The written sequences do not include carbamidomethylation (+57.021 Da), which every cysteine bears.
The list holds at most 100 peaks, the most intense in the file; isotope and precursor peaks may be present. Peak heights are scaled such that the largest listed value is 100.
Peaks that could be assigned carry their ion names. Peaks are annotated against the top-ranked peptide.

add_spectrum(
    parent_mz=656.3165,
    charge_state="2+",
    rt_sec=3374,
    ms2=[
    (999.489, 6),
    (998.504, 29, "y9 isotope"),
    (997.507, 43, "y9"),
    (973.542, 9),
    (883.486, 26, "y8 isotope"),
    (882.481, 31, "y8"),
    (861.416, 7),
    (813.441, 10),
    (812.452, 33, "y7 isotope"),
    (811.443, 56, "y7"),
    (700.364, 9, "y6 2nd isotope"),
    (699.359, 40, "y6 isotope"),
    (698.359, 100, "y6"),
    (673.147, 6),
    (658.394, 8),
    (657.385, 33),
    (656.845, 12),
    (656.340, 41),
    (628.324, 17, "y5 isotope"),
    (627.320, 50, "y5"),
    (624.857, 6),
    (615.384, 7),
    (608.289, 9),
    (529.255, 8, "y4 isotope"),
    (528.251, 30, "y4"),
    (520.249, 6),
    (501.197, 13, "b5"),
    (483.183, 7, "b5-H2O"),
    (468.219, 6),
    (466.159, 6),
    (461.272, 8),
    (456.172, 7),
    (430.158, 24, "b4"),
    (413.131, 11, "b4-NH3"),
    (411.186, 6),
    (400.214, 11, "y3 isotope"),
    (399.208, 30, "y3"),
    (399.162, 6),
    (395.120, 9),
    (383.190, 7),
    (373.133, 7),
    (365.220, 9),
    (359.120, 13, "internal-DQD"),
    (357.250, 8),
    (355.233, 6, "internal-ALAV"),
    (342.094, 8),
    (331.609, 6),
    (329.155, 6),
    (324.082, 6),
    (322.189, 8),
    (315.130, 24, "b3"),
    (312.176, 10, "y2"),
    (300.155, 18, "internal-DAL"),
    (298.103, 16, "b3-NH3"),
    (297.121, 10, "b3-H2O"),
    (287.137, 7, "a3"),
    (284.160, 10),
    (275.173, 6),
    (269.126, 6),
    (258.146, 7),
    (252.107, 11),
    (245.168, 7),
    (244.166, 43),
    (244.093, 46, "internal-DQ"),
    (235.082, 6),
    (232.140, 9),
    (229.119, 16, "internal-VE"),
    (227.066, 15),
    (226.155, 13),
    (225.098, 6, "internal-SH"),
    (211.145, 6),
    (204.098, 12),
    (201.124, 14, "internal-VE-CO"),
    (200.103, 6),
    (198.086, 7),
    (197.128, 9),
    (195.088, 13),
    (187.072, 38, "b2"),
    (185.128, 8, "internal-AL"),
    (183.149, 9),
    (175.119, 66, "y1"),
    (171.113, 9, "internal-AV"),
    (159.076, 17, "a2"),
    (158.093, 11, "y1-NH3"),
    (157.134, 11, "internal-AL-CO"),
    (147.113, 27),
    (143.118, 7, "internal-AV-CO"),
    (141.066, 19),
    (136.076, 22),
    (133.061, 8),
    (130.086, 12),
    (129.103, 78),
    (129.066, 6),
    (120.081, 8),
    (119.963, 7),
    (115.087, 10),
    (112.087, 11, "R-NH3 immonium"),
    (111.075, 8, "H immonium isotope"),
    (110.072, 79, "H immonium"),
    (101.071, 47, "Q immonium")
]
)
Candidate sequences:
1) ADQDALAVESHR: almost certain, 99%
PTMs: none
Mass error: -2.3 ppm
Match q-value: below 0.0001
From protein: Thiolase (BB3364, A0A0H3LQV5)
Organism: Bordetella bronchiseptica
Residues whose order the peaks leave open: A1-D2

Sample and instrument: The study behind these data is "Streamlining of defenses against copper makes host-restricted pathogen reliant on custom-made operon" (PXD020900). Sample organism: Bordetella bronchiseptica. The study examines how Bordetella species cope with copper excess. Bacteria grown in Stainer-Scholte medium with or without 2 mM CuSO4 were analysed by shotgun proteomics of soluble and insoluble fractions to find copper-induced proteins. French press lysis; ultracentrifugation into soluble and insoluble fractions; short SDS-PAGE stacking, one gel slice per sample, in-gel trypsin digestion; nanoLC C18 500 mm, 170 min gradient; Q Exactive HCD top-15 DDA. Sample conditions: material: cells; medium: Stainer-Scholte medium. Proteolysis: trypsin. Recorded on Q Exactive.